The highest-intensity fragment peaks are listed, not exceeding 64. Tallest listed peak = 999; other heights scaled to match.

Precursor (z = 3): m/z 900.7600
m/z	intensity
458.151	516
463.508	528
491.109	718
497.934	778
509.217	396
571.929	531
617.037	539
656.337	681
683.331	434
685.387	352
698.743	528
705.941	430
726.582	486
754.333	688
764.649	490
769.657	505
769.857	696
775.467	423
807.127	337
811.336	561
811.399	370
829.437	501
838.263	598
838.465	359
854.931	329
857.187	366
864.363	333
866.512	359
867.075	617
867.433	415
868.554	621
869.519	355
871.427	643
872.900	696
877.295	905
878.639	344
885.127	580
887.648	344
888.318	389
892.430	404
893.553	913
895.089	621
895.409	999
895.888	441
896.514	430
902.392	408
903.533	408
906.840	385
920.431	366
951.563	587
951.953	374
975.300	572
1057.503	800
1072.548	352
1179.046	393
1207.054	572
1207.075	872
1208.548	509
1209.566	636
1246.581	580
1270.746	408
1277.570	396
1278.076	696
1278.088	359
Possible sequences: {"TWGNQEFEQSKRKNPAMYENDK": "90%"}
Formula: C116H174N34O39S
Calculated mass: 2699.2398 Da
Error: +6.8 ppm
Matched intensity: 17%
Cleavages seen: 8 of 21
From protein: Cytochrome b-c1 complex subunit 8 (Uqcrq, Q9CQ69)
Taxon: Mus musculus
Observed mass: 2699.258 Da
Residues the ladder does not order: G3-Q5, E6-E8, Q9-K11, K13-N14, P15-D21
Peak identities: y11(2+) (683.33); y14(2+) (854.93); y21(3+) (867.08); b14(2+) (867.43); parent-NH3(3+) (895.09); y17(2+) (1057.50); y20(2+) (1207.05); y10 (1209.57); b21(2+) (1277.57); b21(2+) 13C (1278.08)

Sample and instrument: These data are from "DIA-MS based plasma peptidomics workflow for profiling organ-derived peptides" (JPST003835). Sample: Mus musculus. The sample: material: liver; extract: endogenous peptide extract. No enzymatic digestion preceded the measurement of these peptides. Mass spectrometer: timsTOF HT.